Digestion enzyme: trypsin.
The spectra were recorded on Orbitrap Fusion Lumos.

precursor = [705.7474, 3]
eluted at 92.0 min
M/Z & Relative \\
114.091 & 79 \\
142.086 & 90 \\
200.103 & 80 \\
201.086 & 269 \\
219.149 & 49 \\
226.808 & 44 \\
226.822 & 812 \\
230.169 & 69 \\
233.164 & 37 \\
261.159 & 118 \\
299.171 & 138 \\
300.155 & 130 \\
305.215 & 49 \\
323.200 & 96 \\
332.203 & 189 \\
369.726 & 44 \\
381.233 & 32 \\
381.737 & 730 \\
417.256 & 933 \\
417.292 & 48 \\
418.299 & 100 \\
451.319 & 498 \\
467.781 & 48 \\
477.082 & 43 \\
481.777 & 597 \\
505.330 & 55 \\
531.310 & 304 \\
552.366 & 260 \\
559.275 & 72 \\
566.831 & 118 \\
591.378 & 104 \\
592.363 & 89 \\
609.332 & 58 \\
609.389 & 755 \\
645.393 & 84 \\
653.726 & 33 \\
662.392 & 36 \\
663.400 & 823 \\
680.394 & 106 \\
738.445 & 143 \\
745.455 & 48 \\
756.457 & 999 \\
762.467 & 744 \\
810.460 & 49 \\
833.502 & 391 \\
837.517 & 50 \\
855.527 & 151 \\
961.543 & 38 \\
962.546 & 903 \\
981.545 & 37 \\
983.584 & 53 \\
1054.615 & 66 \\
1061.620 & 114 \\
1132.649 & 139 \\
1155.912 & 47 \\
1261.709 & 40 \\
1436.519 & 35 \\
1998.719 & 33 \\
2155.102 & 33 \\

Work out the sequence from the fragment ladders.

A neutral mass of 2114.220 Da follows from the precursor at m/z 705.7474 with charge 3+.

In the y series, reading runs from the C-terminus and begins at water plus a proton (19.018):
y1 451.319: +432.301 = K(+304.21)
y2 552.366: +101.047 = T
y3 609.389: +57.023 = G
y4 756.457: +147.068 = F
y5 855.527: +99.070 = V
y6 983.584: +128.057 = Q
y7 1054.615: +71.031 = A
From the last y ion up to MH+: 1060.61 = a gap of unknown composition

The b ladder begins at 1.007 (a proton) and is read from the N-terminus:
b1 418.299: +417.292 = L/I with the terminal +304.21
b2 505.330: +87.031 = S
b3 592.363: +87.033 = S
b4 663.400: +71.037 = A
b5 762.467: +99.067 = V
b6 833.502: +71.035 = A
b7 962.546: +129.044 = E
b8 1061.620: +99.074 = V
b9 1132.649: +71.029 = A

For the matched peptide, [TMTpro]-LSSAVAEVAQVFGTK[TMTpro], the calculated mass is 2114.223 Da. Telling L from I takes more than these masses.

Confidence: very strong, 99%
Peak assignments: int AQ 200.103, int AE 201.086, int VAQ 299.171, int VAE 300.155, tag ion 305.215, y4-H2O(2+) 369.726, b1 418.299, y1 451.319, b2 505.330, y2 552.366, y3-H2O 591.378, b3 592.363, y3 609.389, b4-H2O 645.393, b4 663.400, y4-H2O 738.445, y4 756.457, b5 762.467, b6 833.502, y5-H2O 837.517, y5 855.527, b7 962.546, y6 983.584, y7 1054.615, b8 1061.620, b9 1132.649